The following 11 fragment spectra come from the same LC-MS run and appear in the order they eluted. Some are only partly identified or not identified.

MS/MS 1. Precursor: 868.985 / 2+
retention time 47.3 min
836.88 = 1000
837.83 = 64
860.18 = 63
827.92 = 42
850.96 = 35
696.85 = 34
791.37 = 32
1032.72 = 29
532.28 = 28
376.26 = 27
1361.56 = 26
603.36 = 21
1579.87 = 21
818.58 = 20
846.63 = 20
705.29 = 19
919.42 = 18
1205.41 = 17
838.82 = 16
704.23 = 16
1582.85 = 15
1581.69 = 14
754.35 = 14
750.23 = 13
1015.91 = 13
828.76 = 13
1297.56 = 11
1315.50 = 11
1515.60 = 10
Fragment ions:
mz,ion
376.26,y(1)
532.28,y(3)
603.36,y(4)
791.37,y(6)
1032.72,y(8)
705.29,b(4)
860.18,p-H2O++
Interpretation: [+229.1629]-QM[+15.9949]AEIQSTAGVK[+229.1629] - fairly confident
Explained intensity: 13%
Order not shown by the fragments: Q1-E4, I5-Q6, S7-T8, G10-V11

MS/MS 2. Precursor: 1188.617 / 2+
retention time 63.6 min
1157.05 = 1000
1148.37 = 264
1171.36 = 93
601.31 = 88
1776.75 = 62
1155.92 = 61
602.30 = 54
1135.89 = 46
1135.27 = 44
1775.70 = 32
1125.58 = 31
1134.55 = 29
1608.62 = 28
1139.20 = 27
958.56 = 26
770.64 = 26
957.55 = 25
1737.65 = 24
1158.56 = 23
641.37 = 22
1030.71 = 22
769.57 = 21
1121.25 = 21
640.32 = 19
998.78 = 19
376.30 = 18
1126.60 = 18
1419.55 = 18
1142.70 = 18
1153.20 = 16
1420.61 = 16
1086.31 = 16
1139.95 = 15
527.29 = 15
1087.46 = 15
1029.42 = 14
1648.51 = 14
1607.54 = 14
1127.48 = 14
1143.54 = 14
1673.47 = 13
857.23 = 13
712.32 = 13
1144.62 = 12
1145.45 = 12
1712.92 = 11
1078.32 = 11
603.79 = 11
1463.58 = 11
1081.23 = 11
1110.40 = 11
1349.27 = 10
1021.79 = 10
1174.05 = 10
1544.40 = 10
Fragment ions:
mz,ion
601.31,y(3)
958.56,y(6)
1030.71,y(16)++
769.57,b(5)
957.55,b(7)
1775.70,b(14)
1125.58,b(9)-NH3
1126.60,b(9)-NH3 iso1
Interpretation: [+229.1629]-SPLIESTANM[+15.9949]ENN[+0.9840]QPQK[+229.1629] - doubtful; alternatively [+229.1629]-SPLIESTANM[+15.9949]EN[+0.9840]NQPQK[+229.1629] - doubtful; alternatively [+229.1629]-SPLIESTAN[+0.9840]M[+15.9949]ENNQPQK[+229.1629] - doubtful; alternatively [+229.1629]-SPLIESTANM[+15.9949]ENNQ[+0.9840]PQK[+229.1629] - doubtful

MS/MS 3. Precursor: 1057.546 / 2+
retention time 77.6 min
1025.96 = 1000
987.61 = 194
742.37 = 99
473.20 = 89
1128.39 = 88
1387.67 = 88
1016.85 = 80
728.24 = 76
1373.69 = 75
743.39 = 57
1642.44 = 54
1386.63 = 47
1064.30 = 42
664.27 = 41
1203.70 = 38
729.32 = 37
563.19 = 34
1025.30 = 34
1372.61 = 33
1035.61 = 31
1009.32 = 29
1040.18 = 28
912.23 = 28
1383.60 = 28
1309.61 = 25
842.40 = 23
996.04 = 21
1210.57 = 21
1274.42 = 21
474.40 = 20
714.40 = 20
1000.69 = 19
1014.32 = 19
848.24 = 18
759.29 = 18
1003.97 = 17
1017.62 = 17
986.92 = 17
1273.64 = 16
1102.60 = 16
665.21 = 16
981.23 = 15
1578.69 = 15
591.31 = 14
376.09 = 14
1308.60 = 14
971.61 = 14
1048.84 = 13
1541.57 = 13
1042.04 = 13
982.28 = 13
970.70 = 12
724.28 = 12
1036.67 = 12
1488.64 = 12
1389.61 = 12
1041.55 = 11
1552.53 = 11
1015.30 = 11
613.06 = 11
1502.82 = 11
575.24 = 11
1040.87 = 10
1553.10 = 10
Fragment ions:
mz,ion
473.20,y(2)
742.37,y(5)
1386.63,y(11)
728.24,b(4)
1372.61,b(10)
729.32,b(4) iso1
743.39,y(5) iso1
Interpretation: [+229.1629]-GM[+31.9898]YDGPVYEVPATPK[+229.1629] - tentative

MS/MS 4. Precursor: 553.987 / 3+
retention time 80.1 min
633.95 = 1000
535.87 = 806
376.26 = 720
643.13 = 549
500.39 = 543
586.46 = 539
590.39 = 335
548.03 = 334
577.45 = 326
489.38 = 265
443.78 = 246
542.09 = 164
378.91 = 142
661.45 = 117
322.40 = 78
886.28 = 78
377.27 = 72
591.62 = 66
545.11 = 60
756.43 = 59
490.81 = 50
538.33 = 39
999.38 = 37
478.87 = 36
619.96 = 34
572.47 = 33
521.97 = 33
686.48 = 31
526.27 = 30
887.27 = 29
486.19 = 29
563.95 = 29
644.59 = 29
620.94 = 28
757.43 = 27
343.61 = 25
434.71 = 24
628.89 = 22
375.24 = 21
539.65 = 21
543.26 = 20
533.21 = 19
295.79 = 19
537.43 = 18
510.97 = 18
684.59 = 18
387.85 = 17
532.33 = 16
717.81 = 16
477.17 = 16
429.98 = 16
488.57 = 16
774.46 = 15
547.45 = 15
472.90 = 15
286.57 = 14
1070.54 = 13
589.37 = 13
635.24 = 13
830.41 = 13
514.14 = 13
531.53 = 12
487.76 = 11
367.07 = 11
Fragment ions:
mz,ion
376.26,y(1)
489.38,y(2)
590.39,y(3)
661.45,y(4)
686.48,b(3)
886.28,b(5)
999.38,b(6)
500.39,b(6)++
1070.54,b(7)
535.87,b(7)++
586.46,b(8)++
643.13,b(9)++
572.47,y(3)-H2O
378.91,y(5)-H2O++
478.87,y(7)-H2O++
434.71,b(5)-H2O++
577.45,b(8)-H2O++
633.95,b(9)-H2O++
548.03,p-H2O+++
377.27,y(1) iso1
887.27,b(5) iso1
Interpretation: [+229.1629]-HW[+3.9949]EAELATLK[+229.1629] - fairly confident
Explained intensity: 81%
Order not shown by the fragments: H1-E3, A4-E5

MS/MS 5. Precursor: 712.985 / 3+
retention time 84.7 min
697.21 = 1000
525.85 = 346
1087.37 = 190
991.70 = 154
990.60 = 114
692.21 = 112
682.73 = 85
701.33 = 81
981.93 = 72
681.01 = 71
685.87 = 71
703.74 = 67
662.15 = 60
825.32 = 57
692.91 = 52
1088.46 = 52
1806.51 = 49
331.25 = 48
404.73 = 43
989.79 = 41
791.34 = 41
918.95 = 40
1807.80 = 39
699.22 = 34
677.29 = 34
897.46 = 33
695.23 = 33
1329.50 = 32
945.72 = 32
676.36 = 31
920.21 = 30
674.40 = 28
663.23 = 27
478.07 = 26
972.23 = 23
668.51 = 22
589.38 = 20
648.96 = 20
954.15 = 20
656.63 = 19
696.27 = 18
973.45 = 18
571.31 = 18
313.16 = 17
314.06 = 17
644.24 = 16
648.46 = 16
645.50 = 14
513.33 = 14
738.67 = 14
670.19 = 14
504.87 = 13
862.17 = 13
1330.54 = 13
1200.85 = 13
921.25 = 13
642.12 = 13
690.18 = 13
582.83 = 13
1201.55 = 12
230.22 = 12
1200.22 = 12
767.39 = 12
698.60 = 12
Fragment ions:
mz,ion
331.25,y(2)
404.73,y(5)++
525.85,y(7)++
897.46,y(13)++
662.15,b(4)
825.32,b(5)
972.23,b(6)
1087.37,b(7)
1329.50,b(9)
1806.51,b(12)
981.93,b(13)++
791.34,y(5)-NH3
920.21,y(6)-NH3
663.23,b(4) iso1
921.25,y(6)-NH3 iso1
1088.46,b(7) iso1
1330.54,b(9) iso1
Interpretation: [+229.1629]-NASC[+57.0215]YFDIEW[+15.9949]C[+57.0215]DRR - leaning

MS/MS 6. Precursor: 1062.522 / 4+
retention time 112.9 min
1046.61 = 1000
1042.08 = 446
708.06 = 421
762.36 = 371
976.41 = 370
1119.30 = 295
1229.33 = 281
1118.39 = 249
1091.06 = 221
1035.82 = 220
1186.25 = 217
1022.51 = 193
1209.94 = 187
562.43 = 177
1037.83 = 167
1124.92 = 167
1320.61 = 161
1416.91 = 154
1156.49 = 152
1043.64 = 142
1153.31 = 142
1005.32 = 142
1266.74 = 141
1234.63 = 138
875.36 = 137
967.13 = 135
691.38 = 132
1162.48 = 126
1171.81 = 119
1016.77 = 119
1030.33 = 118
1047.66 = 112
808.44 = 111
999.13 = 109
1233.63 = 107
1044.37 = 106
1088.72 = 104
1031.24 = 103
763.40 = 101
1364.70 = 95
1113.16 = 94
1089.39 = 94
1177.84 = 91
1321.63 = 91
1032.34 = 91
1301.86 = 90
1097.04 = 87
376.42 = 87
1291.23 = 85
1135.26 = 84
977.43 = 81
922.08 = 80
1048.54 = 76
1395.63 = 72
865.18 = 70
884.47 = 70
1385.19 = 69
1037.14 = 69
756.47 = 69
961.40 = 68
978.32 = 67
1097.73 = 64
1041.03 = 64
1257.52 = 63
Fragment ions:
mz,ion
376.42,y(1)
562.43,y(2)
691.38,y(3)
762.36,y(4)
875.36,y(5)
976.41,y(6)
1118.39,y(8)
1233.63,y(9)
1320.61,y(10)
1035.82,y(17)++
1416.91,y(24)++
1044.37,b(8)
708.06,b(11)++
865.18,b(14)++
922.08,b(15)++
1088.72,b(18)++
1153.31,b(19)++
1209.94,b(20)++
1395.63,b(24)++
1005.32,b(26)+++
1043.64,b(27)+++
1091.06,b(29)+++
763.40,y(4) iso1
977.43,y(6) iso1
1321.63,y(10) iso1
Interpretation: [+229.1629]-DTGNIGQERVDTVNNM[+15.9949]ADELINSGHSDAATIAEWK[+229.1629] as its M+1 isotope - leaning; alternatively [+229.1629]-DTGN[+0.9840]IGQERVDTVNNM[+15.9949]ADELINSGHSDAATIAEWK[+229.1629] - doubtful; alternatively [+229.1629]-DTGNIGQERVDTVN[+0.9840]NM[+15.9949]ADELINSGHSDAATIAEWK[+229.1629] - doubtful; alternatively [+229.1629]-DTGNIGQERVDTVNN[+0.9840]M[+15.9949]ADELINSGHSDAATIAEWK[+229.1629] - doubtful

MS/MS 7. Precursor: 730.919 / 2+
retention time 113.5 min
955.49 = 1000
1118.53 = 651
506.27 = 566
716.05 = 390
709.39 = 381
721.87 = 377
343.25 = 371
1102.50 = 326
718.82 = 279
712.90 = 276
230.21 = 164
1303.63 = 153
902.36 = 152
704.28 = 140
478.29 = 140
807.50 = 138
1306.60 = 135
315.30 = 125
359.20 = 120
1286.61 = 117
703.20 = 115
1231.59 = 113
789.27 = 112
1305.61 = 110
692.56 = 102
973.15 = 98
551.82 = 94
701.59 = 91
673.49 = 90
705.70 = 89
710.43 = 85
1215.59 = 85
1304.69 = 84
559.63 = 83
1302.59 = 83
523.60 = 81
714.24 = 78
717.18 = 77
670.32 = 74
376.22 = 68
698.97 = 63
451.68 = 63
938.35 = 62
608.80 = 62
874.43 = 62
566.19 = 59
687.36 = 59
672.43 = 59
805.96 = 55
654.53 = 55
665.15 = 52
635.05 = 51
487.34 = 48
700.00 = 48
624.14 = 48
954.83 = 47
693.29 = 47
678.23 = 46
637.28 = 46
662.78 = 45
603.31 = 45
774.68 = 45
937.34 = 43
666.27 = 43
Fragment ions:
mz,ion
359.20,y(3)
672.43,y(6)
955.49,y(9)
1118.53,y(10)
343.25,b(1)
506.27,b(2)
603.31,b(3)
789.27,b(5)
902.36,b(6)
1102.50,b(8)
1215.59,b(9)
1286.61,b(10)
938.35,y(9)-NH3
714.24,b(4)-H2O
315.30,a(1)
478.29,a(2)
704.28,a(4)
874.43,a(6)
721.87,p-H2O++
Interpretation: [+229.1629]-LYPEGLAQ[+0.9840]LAR - confident
Explained intensity: 51%
Order not shown by the fragments: E4-G5, A7-Q8

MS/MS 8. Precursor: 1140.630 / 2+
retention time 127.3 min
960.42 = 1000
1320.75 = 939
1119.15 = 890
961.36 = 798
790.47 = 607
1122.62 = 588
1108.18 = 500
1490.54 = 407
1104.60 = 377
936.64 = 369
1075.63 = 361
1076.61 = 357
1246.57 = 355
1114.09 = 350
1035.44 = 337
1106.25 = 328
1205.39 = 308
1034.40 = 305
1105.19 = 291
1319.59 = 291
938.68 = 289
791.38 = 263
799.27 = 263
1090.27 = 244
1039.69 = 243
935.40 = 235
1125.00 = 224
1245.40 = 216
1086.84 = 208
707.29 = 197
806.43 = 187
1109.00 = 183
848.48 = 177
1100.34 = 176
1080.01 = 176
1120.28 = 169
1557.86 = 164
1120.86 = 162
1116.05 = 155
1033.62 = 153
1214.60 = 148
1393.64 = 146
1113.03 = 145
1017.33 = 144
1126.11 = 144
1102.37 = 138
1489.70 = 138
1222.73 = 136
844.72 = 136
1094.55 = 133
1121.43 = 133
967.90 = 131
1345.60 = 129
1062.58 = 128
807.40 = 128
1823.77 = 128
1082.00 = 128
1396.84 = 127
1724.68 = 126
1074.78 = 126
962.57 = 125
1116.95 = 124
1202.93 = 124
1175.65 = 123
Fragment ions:
mz,ion
790.47,y(5)
960.42,y(7)
1075.63,y(8)
1245.40,y(10)
707.29,b(4)
806.43,b(5)
935.40,b(6)
1034.40,b(7)
1319.59,b(10)
1489.70,b(12)
1017.33,b(7)-NH3
791.38,y(5) iso1
Interpretation: [+229.1629]-INSYVEVAVDGLPSETK[+229.1629] as its M+1 isotope - confident
Explained intensity: 23%
Order not shown by the fragments: I1-Y4, A8-V9, G11-L12, P13-K17

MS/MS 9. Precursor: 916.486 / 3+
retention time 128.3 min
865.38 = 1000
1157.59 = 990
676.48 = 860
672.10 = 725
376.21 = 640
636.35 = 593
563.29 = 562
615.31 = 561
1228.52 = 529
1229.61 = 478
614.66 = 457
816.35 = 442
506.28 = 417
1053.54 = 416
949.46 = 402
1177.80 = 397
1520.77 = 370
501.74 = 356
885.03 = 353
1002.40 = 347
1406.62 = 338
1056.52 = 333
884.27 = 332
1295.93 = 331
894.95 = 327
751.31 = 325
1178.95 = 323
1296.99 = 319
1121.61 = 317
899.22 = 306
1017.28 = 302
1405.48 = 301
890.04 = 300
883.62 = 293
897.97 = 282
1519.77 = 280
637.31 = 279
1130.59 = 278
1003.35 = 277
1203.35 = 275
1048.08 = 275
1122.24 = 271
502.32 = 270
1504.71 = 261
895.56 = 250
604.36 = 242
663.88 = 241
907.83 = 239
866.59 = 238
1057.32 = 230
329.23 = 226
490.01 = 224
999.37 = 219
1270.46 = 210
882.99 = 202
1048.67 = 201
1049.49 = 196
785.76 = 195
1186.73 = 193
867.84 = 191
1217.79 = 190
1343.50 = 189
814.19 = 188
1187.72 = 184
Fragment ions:
mz,ion
376.21,y(1)
636.35,y(3)
751.31,y(4)
865.38,y(5)
1002.40,y(6)
501.74,y(6)++
1228.52,y(8)
672.10,y(9)++
785.76,y(11)++
1121.61,y(17)++
1203.35,y(18)++
506.28,b(2)
1048.67,b(7)
1519.77,b(11)
999.37,b(15)++
1056.52,b(16)++
1186.73,b(18)++
949.46,b(6) or y(14)++
637.31,y(3) iso1
1003.35,y(6) iso1
1229.61,y(8) iso1
Interpretation: [+229.1629]-LYPW[+3.9949]GVVEVENPEHNDFLK[+229.1629] - fairly confident
Explained intensity: 38%
Order not shown by the fragments: P3-V7, V9-E10, P12-E13, F17-L18

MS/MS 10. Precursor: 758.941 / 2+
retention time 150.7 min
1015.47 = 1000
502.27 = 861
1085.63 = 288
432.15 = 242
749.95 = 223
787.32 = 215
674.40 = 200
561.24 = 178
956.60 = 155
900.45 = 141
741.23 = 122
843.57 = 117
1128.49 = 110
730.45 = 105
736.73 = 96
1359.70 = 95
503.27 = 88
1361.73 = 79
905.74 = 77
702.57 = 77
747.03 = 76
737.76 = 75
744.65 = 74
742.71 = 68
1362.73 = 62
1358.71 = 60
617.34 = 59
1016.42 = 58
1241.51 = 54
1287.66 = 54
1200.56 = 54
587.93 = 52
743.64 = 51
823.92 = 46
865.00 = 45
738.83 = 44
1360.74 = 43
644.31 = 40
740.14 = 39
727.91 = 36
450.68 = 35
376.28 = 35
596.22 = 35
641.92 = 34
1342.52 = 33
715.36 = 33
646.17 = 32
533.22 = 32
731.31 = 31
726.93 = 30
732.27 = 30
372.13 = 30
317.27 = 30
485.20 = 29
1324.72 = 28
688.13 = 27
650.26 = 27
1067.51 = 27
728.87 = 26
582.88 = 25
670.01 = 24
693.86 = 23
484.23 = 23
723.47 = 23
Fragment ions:
mz,ion
502.27,y(4)
617.34,y(5)
730.45,y(6)
843.57,y(7)
956.60,y(8)
1085.63,y(9)
1200.56,y(10)
317.27,b(1)
432.15,b(2)
561.24,b(3)
674.40,b(4)
787.32,b(5)
900.45,b(6)
1015.47,b(7)
1128.49,b(8)
372.13,y(3)-NH3
484.23,y(4)-H2O
485.20,y(4)-NH3
1067.51,y(9)-H2O
1324.72,b(10)-H2O
533.22,a(3)
749.95,p-H2O++
503.27,y(4) iso1
731.31,y(6) iso1
1016.42,b(7) iso1
Interpretation: [+229.1629]-SDEILIDILTR - confident
Explained intensity: 69%
Order not shown by the fragments: L9-R11

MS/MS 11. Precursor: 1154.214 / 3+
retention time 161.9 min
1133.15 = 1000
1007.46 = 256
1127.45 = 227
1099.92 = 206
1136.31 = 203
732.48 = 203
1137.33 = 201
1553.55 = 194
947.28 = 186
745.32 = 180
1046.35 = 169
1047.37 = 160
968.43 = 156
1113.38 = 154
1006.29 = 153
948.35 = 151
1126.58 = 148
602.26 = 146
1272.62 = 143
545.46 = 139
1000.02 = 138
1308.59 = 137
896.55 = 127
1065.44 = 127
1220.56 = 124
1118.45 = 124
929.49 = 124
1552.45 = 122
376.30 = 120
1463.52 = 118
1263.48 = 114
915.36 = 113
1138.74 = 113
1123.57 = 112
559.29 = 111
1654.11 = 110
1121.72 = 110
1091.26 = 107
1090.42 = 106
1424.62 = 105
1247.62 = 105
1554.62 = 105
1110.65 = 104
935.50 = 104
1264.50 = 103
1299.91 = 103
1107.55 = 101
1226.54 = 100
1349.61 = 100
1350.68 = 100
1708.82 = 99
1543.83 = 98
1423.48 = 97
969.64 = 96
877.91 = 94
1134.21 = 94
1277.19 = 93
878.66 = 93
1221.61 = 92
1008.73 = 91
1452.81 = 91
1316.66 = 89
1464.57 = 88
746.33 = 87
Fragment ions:
mz,ion
745.32,y(6)
947.28,y(8)
1046.35,y(9)
1308.59,y(11)
1423.48,y(12)
1552.45,y(13)
559.29,b(3)
1107.55,b(8)
1220.56,b(9)
1463.52,b(11)
1090.42,b(8)-NH3
1006.29,b(7) or y(26)+++
746.33,y(6) iso1
1221.61,b(9) iso1
1424.62,y(12) iso1
1464.57,b(11) iso1
Interpretation: [+229.1629]-TLDATM[+15.9949]QTLQDMLTVEDFDVSDAFQHSR as its M+1 isotope - fairly confident
Explained intensity: 22%
Order not shown by the fragments: T1-D3, A4-T8, Q10-D11, M12-V15, F18-D19, S21-D22, A23-R28

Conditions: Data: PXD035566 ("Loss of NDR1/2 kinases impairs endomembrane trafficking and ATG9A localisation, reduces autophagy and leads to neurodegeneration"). Sample species: Mus musculus. Experimental condition: strain: C57BL/6J background; material: hippocampus; time: postnatal day 20; extract: total proteome (phospho-enrichment flow-through), high-pH reversed-phase fraction; tmt mix: 5 control and 5 Ndr1/2 double knockout hippocampi; fraction: high-pH fraction 4. enzyme=trypsin. The fragmentation method was CID, and the measurements were made on Orbitrap Eclipse. Fragment tolerance: 0.5 m/z.